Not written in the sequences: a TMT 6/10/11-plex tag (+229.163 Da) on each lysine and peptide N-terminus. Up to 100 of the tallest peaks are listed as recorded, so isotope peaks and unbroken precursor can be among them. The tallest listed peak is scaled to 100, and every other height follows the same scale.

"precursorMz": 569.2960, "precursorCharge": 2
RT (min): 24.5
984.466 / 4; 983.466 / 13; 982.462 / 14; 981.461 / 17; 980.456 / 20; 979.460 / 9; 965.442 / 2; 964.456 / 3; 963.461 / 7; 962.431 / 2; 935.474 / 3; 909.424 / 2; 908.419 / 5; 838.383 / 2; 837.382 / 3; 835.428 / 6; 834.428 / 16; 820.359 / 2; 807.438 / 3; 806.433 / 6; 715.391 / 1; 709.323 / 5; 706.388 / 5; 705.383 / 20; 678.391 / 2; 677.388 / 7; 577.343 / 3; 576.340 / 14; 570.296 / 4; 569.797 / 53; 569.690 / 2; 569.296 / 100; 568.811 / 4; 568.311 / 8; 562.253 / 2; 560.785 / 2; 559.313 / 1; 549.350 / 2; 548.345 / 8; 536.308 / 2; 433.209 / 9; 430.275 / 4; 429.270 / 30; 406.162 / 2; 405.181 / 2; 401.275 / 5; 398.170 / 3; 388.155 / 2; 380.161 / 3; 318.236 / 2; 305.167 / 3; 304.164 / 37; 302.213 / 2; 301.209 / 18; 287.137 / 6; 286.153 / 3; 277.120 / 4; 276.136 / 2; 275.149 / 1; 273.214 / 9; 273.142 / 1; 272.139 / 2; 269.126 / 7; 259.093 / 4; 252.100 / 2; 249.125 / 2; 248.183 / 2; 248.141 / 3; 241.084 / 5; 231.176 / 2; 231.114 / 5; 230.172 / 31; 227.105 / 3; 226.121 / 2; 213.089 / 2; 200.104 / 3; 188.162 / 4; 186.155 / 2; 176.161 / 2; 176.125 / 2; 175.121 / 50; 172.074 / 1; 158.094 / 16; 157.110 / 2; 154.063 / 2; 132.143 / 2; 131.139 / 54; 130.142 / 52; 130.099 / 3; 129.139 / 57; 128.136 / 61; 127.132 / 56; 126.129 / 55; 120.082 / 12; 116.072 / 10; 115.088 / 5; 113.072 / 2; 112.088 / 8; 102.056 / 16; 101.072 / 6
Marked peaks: 175.121 is y1 +R | 304.164 is y2 +E | 433.209 is y3 +E | 562.253 is y4 +E | 709.323 is y5 +F | 837.382 is y6 +Q | 301.209 is b1 +A | 429.270 is b2 +Q | 576.340 is b3 +F | 705.383 is b4 +E | 834.428 is b5 +E | 157.110 is y1-H2O | 158.094 is y1-NH3 | 286.153 is y2-H2O | 287.137 is y2-NH3 | 820.359 is y6-NH3 | 559.313 is b3-NH3 | 273.214 is a1 | 401.275 is a2 | 548.345 is a3 | 677.388 is a4 | 806.433 is a5 | 560.785 is parent-NH3^2+ | 569.296 is parent^2+ | 241.084 is internal EE-H2O | 248.141 is internal QF-CO | 249.125 is internal FE-CO | 259.093 is internal EE | 276.136 is internal QF | 277.120 is internal FE | 388.155 is internal FEE-H2O | 405.181 is internal QFE | 406.162 is internal FEE | 101.072 is imm(Q) | 102.056 is imm(E) | 112.088 is imm(R-NH3) | 120.082 is imm(F) | 230.172 is intact tag | 126.129 is tag reporter | 127.132 is tag reporter | 128.136 is tag reporter | 129.139 is tag reporter | 130.142 is tag reporter | 131.139 is tag reporter | 132.143 is tag reporter isotope | 176.125 is y1 isotope | 231.176 is intact tag isotope | 302.213 is b1 isotope | 305.167 is y2 isotope | 430.275 is b2 isotope | 549.350 is a3 isotope | 569.797 is parent^2+ isotope | 570.296 is parent^2+ 2nd isotope | 577.343 is b3 isotope | 678.391 is a4 isotope | 706.388 is b4 isotope | 807.438 is a5 isotope | 835.428 is b5 isotope | 838.383 is y6 isotope
Rank 1: AQFEEER
Confidence: near certain, 99%
Modified residues: only the fixed ones; Elemental formula: C46[13C]4H77N12[15N]O17; Calculated monoisotopic mass: 1136.5665 Da; Precursor error: +9.6 ppm; Explained intensity: 83%

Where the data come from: Peptides were generated by digestion with trypsin. Dissociation method: HCD.